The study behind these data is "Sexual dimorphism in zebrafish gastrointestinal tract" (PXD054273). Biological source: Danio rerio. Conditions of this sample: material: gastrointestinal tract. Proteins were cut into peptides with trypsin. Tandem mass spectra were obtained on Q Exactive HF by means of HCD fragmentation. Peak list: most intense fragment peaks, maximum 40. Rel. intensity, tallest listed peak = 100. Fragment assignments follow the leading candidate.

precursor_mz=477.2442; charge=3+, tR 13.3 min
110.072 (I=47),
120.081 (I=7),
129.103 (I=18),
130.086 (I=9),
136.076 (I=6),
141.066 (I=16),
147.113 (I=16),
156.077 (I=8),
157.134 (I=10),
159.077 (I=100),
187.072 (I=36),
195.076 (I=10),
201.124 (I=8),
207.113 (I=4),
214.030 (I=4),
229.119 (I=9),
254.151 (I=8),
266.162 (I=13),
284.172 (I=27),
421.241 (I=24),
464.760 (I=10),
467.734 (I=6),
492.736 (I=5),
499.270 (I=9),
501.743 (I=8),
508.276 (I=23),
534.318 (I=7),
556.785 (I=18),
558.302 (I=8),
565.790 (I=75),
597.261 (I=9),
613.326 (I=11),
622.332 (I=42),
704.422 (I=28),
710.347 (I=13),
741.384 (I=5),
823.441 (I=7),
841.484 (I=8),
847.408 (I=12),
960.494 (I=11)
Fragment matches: nothing assigned
Hits: no confident match
Precursor neutral mass: 1428.711 Da